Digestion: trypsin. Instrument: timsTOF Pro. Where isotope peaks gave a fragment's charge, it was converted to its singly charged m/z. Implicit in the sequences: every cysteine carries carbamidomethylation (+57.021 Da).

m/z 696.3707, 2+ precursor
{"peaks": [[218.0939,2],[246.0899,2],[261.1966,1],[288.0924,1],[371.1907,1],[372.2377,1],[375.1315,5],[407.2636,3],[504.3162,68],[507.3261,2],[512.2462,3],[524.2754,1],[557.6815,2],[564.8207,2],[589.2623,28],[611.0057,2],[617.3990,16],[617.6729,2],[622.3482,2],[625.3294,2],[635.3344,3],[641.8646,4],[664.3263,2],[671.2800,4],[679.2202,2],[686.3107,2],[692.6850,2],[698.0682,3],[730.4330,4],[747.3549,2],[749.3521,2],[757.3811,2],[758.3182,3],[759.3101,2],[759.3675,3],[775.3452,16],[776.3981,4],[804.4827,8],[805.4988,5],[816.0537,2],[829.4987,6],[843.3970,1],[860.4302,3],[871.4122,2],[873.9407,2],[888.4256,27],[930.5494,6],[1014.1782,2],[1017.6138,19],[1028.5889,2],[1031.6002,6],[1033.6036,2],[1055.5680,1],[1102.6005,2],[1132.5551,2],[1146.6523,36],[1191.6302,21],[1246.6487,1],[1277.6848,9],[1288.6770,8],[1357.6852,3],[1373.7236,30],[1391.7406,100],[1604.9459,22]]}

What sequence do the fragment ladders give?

With m/z 696.3707 and charge 2+, the precursor has a neutral mass of 1390.727 Da.

y-ion series, C-terminus onward, starting at 19.018 (water plus a proton):
y? 407.2636: +388.2458 = a stretch that the mass alone does not identify
y? 504.3162: +97.0526 = P
y? 617.3990: +113.0828 = L/I
y? 1017.6138: +400.2148 = a stretch that the mass alone does not identify
y? 1146.6523: +129.0385 = E
y? 1277.6848: +131.0325 = M
Between the last y ion and the whole peptide (MH+): 114.05 = N

b series read N-terminus first; origin at a proton (1.007):
b2 246.0899: +245.0826 = a mass that would fit M + N
b3 375.1315: +129.0416 = E
b? 589.2623: +214.1308 = a mass that would fit L/I + T
b? 775.3452: +186.0829 = W
b? 888.4256: +113.0804 = L/I
b? 1132.5551: +244.1295 = a mass that would fit F + P, or L/I + M
The gap from the last b ion to the whole peptide (MH+, less water) is 241.17, which corresponds to a mass that would fit K + L/I

The complement of y 407.2636 lies 147.08 from b 1132.5551: F

These singly charged ions give only part of the sequence: NME[214.1308]WLPF[241.17]. Mass does not tell L from I, so L stands for either.

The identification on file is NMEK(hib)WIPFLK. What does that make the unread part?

K(hib) weighs 214.132, for the gap of 214.1308.
LK weighs 241.179, for the gap of 241.17.
The whole peptide comes to 1390.732 Da, against 1390.727 measured.

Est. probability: 90%
Ion assignments:
  1391.7406 precursor
  504.3162 y4
  1146.6523 y8
  589.2623 b4
  888.4256 b6
  1017.6138 y7
  775.3452 b5
  617.3990 y5
  1277.6848 y9
  375.1315 b3
  860.4302 a6
  758.3182 b5-NH3
  407.2636 y3
  1132.5551 b8
  564.8207 y8-H2O²⁺
  218.0939 a2
  246.0899 b2